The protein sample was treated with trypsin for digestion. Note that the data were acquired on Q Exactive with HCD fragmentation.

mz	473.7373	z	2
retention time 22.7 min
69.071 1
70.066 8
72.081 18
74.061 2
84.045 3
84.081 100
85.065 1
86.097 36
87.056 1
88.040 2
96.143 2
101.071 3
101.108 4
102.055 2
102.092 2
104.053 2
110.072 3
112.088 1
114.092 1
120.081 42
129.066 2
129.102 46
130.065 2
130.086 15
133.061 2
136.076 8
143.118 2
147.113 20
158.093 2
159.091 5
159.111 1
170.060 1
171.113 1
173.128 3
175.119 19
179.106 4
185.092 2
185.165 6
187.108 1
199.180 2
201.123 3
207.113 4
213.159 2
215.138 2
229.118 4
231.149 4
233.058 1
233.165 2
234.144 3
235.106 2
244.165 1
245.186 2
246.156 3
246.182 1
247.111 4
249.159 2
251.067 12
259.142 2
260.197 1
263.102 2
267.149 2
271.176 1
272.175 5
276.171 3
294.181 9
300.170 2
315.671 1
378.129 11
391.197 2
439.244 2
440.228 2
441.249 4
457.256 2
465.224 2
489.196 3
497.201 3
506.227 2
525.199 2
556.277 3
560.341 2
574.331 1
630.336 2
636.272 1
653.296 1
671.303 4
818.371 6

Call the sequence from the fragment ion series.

A precursor at m/z 473.7373 with charge 2+ means a neutral mass of 945.460 Da.

y series read C-terminus first; origin at water plus a proton (19.018):
y1 147.113: +128.095 = K
y2 294.181: +147.068 = F
y3 441.249: +147.068 = F
y4 556.277: +115.028 = D
y5 671.303: +115.026 = D
y6 818.371: +147.068 = F
What remains between the final y ion and the whole peptide (MH+)? 128.10 = K

From a start of one proton (1.007), the b ions read from the N-terminal end:
b2 276.171: +275.164 = a gap (could be F + K, in either order)
b3 391.197: +115.026 = D
b4 506.227: +115.030 = D
b5 653.296: +147.069 = F
Delta mass, final b ion to full peptide (MH+ minus water): 275.16 = a gap (could be F + K, in either order)

The sequence assigned to this spectrum is KFDDFFK, and its computed mass is 945.460 Da.

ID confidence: 98%
Assignments:
84.081,immonium K-17
129.102,y1-18
120.081,immonium F
147.113,y1
130.086,y1-17
378.129,int FDD
294.181,y2
818.371,y6
101.108,a1
441.249,y3
671.303,y5
276.171,b2
489.196,b4-17
556.277,y4
465.224,prec-17(2+)
525.199,int FDDF
506.227,b4
391.197,b3
88.040,immonium D
259.142,b2-17
653.296,b5
636.272,b5-17